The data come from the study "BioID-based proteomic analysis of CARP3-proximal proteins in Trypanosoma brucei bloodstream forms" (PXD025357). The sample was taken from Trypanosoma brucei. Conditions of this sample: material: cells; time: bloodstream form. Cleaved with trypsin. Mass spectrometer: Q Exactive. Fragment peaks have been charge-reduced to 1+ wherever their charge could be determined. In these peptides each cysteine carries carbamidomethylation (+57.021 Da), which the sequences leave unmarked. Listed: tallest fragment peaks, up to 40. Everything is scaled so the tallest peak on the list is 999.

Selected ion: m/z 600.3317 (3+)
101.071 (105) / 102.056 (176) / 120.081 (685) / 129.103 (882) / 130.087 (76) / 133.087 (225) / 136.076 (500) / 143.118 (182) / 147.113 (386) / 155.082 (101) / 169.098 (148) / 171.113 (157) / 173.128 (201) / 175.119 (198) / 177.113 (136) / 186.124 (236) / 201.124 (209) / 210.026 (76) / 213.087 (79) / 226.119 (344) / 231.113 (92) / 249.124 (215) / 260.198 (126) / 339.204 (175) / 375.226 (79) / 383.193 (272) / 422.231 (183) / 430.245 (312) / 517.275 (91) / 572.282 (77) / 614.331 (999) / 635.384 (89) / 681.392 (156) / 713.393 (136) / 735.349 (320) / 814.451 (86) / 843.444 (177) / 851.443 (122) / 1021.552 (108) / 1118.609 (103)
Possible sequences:
  EFPQLGLSLTVPSPWK, high
Calculated mass: 1797.9665 Da | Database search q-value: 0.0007 | Protein match: Present in the outer mitochondrial membrane proteome 10 (Tb11.01.4740, Q382L8) | Location: 111-126 | Species: Trypanosoma brucei | Observed mass: 1797.973 Da | Order not shown by the fragments: E1-L9, P14-W15
Peaks accounted for: 101.071 is Imm-Q; 102.056 is a1; 120.081 is Imm-F; 129.103 is y1-H2O; 130.087 is y1-NH3; 147.113 is y1; 249.124 is a2; 339.204 is internal PQL; 430.245 is y3; 517.275 is y4; 614.331 is y5; 713.393 is y6; 814.451 is y7